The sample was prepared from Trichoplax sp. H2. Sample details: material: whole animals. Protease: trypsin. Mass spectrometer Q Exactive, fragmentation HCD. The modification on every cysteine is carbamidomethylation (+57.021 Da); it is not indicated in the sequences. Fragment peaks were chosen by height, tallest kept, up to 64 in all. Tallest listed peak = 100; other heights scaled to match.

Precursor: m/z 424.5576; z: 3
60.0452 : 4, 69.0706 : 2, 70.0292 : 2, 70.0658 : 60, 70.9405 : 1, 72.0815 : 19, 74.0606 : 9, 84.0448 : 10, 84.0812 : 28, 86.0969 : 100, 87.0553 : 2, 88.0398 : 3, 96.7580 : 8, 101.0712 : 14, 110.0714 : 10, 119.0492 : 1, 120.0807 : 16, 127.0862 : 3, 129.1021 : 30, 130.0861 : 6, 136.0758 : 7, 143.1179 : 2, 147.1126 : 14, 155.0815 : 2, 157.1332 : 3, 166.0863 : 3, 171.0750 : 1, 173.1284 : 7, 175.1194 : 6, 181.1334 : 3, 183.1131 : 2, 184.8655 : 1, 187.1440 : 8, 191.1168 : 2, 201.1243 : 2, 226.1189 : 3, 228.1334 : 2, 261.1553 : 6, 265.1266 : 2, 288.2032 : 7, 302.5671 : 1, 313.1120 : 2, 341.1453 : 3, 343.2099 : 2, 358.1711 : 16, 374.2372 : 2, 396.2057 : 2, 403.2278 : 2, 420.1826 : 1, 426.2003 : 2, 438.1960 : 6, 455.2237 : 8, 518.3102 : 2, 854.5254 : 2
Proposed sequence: KDNPLDSQLNK, probability 98%
PTMs: none
Mass error: -0.6 ppm
Bonds covered: 5 of 10
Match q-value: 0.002
Source protein: Coatomer subunit beta (TRIADDRAFT_22765, B3RRM9)
Location: 713-723
Precursor neutral mass: 1270.651 Da
Order not fixed by the main ion series: K1-N3, L5-Q8
Peaks accounted for:
60.0452 : 4 "Imm-S", 69.0706 : 2 "n/a", 70.0292 : 2 "n/a", 70.0658 : 60 "Imm-P", 70.9405 : 1 "n/a", 72.0815 : 19 "n/a", 74.0606 : 9 "y1(2+)", 84.0448 : 10 "Imm-Q-NH3", 84.0812 : 28 "Imm-K-NH3", 86.0969 : 100 "Imm-L/I", 87.0553 : 2 "Imm-N", 88.0398 : 3 "Imm-D", 96.7580 : 8 "n/a", 101.0712 : 14 "Imm-Q", 110.0714 : 10 "n/a", 119.0492 : 1 "n/a", 120.0807 : 16 "n/a", 127.0862 : 3 "n/a", 129.1021 : 30 "y1-H2O", 130.0861 : 6 "y1-NH3", 136.0758 : 7 "n/a", 143.1179 : 2 "n/a", 147.1126 : 14 "y1", 155.0815 : 2 "n/a", 157.1332 : 3 "n/a", 166.0863 : 3 "n/a", 171.0750 : 1 "b3-NH3(2+)", 173.1284 : 7 "n/a", 175.1194 : 6 "n/a", 181.1334 : 3 "n/a", 183.1131 : 2 "n/a", 184.8655 : 1 "n/a", 187.1440 : 8 "n/a", 191.1168 : 2 "n/a", 201.1243 : 2 "n/a", 226.1189 : 3 "b2-H2O", 228.1334 : 2 "internal LN", 261.1553 : 6 "y2", 265.1266 : 2 "n/a", 288.2032 : 7 "n/a", 302.5671 : 1 "n/a", 313.1120 : 2 "n/a", 341.1453 : 3 "b3-NH3", 343.2099 : 2 "n/a", 358.1711 : 16 "b3", 374.2372 : 2 "y3", 396.2057 : 2 "n/a", 403.2278 : 2 "n/a", 420.1826 : 1 "n/a", 426.2003 : 2 "n/a", 438.1960 : 6 "b4-NH3", 455.2237 : 8 "b4", 518.3102 : 2 "n/a", 854.5254 : 2 "n/a"